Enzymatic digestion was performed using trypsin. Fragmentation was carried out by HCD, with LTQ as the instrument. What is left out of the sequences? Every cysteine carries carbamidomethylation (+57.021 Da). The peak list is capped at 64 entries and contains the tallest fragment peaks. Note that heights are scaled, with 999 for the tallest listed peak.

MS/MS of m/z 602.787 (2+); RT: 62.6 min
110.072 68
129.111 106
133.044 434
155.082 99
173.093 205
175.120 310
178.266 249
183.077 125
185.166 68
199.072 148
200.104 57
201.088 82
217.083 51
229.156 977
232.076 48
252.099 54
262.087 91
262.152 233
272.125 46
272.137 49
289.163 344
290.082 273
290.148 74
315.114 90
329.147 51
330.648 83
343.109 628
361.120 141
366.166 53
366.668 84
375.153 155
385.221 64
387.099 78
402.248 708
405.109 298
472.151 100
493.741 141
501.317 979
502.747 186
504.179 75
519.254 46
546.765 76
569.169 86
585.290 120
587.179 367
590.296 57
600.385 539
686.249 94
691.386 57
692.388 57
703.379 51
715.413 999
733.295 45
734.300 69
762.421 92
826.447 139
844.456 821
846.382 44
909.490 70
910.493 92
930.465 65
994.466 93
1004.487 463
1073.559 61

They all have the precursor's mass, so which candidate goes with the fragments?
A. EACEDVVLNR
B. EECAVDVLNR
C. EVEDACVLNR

Best fit: A
Matches (b and y ions) = 11 for A, 5 for B and 4 for C.

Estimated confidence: 99%
Fragment annotation: imm(C(cam)) = 133.044 | a2 = 173.093 | y1 = 175.120 | b2-H2O = 183.077 | b2 = 201.088 | int(AC) = 232.076 | int(CE-CO) = 262.087 | y2-NH3 = 272.137 | y2 = 289.163 | int(CE) = 290.082 | b3-H2O = 343.109 | b3 = 361.120 | y3-NH3 = 385.221 | int(CED-H2O) = 387.099 | y3 = 402.248 | int(CED) = 405.109 | b4-H2O = 472.151 | y8-H2O(2+) = 493.741 | y4 = 501.317 | y8(2+) = 502.747 | int(CEDV) = 504.179 | b5-H2O = 587.179 | y5 = 600.385 | b6-H2O = 686.249 | y6 = 715.413 | y7-H2O = 826.447 | y7 = 844.456 | y8 = 1004.487